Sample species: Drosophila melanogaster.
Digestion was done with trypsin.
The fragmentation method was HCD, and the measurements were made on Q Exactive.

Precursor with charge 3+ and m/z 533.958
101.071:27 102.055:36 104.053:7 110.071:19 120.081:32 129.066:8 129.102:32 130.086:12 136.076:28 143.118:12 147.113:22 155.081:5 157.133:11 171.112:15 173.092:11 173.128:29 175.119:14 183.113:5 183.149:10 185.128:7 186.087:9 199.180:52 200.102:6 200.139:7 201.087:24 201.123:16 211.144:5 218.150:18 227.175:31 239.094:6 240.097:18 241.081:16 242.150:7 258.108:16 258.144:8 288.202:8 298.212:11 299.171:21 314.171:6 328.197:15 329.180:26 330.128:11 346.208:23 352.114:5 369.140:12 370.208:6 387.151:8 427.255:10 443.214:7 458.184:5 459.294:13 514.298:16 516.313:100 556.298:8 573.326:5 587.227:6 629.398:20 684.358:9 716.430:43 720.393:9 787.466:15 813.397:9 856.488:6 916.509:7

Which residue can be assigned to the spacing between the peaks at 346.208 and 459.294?
The residue mass of leucine or isoleucine (L/I) is 113.084, which matches the gap of 113.086.

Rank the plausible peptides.
  LLAEEQEASIGIQAK - 0.99

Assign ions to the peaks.
Q immonium = 101.07, E immonium = 102.06, y1-H2O = 129.10, y1-NH3 = 130.09, internal IG-CO = 143.12, y1 = 147.11, internal LA-CO = 157.13, internal IG = 171.11, internal AE-CO = 173.09, internal LA = 185.13, a2 = 199.18, internal QA = 200.10, y2-H2O = 200.14, internal AE = 201.09, y2-NH3 = 201.12, y2 = 218.15, b2 = 227.18, internal EQ-H2O = 240.10, internal IQ = 242.15, internal EQ = 258.11, internal SIG = 258.14, b3 = 298.21, internal GIQ = 299.17, internal LAE = 314.17, y3-H2O = 328.20, y3-NH3 = 329.18, internal AEE = 330.13, y3 = 346.21, internal EEQ-H2O = 369.14, internal GIQA = 370.21, internal EEQ = 387.15, b4 = 427.26, internal LAEE = 443.21, internal AEEQ = 458.18, y4 = 459.29, y5 = 516.31, b5 = 556.30, y6 = 629.40, b6 = 684.36, y7 = 716.43, y8 = 787.47, b7 = 813.40, y9 = 916.51

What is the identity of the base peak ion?
The ion observed at m/z 516.313 is y5. It represents the last 5 residues (GIQAK), charge 1+.

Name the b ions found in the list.
b2, b3, b4, b5, b6 and b7.